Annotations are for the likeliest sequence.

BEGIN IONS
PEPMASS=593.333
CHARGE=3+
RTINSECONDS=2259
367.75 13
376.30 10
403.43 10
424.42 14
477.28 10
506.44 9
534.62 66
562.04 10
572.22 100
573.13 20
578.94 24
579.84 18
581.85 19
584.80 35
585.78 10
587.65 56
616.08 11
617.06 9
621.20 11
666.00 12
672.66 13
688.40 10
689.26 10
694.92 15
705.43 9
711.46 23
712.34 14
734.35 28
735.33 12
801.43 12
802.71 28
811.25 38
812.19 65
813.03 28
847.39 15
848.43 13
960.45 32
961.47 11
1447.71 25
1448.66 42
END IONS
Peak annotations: y6 (705.43); b2 (506.44); b4 (734.35); b4²⁺ (367.75); b5 (847.39); b5²⁺ (424.42); b6 (960.45); b11 (1447.71); b12²⁺ (802.71); b8-H2O²⁺ (578.94); b4 isotope (735.33); b6 isotope (961.47)
First choice: (+229.16)-EFNNLLITGTDRR [99%]
Modifications: a TMT 6/10/11-plex tag on the N-terminus; Intensity explained: 24%; From protein: Liprin-alpha 1 (Ppfia1, B8QI33); Neutral mass: 1776.977 Da; Residues whose order the peaks leave open: E1-F2, T8-D11

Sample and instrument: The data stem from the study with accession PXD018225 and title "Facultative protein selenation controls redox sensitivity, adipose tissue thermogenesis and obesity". The analysed material came from Mus musculus. Peptides were produced with trypsin as the protease. Mass spectrometer: LTQ Orbitrap Velos. Fragmentation method: CID. The fragment scans are low resolution (about ±0.5 m/z).